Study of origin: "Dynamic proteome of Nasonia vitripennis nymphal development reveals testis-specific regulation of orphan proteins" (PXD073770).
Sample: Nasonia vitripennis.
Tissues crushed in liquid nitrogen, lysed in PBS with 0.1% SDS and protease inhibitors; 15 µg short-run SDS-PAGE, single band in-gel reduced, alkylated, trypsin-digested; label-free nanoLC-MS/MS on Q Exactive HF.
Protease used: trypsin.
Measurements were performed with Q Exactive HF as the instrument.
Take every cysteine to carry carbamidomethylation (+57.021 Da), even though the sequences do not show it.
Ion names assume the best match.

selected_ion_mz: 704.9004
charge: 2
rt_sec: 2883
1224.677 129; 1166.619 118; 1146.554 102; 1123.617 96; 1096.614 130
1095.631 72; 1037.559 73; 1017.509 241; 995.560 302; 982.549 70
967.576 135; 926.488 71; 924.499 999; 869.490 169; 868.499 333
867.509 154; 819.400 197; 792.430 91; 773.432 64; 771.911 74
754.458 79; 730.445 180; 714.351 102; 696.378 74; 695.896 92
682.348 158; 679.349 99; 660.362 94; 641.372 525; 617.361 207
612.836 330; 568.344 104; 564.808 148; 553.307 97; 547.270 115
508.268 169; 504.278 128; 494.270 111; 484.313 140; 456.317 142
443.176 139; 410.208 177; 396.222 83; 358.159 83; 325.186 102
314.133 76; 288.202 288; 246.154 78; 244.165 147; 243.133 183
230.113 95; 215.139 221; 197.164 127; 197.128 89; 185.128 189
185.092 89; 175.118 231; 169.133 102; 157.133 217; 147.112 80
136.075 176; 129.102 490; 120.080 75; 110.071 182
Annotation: 175.118 y1 +R; 288.202 y2 +I; 504.278 y4 +SE; 617.361 y5 +I; 730.445 y6 +I; 867.509 y7 +H; 995.560 y9 +AG; 1123.617 y10 +Q; 1224.677 y11 +T; 612.836 y11²⁺; 185.128 b2 +AL; 679.349 b7; 792.430 b8 +I; 553.307 y10-H2O²⁺; 396.222 b4-H2O; 157.133 a2; 695.896 parent-H2O²⁺; 696.378 parent-NH3²⁺; 110.071 immonium H
Call: ALTQAGHIISEIR
Chance of being right: 0.99
Other candidates: -
Modified residues: none
Formula: C61H105N19O19
Theoretical neutral mass: 1407.7834 Da
Matched intensity: 30%
Cleavages seen: 9 of 12
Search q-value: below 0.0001
Order taken from the database: A1-L2, A5-G6, S10-E11
Probably co-isolated: SPEEVNIPLQQR [z=2] - 185.092 b2; 314.133 b3; 443.176 b4; 641.372 y5; 754.458 y6; 868.499 y7; 1096.614 y9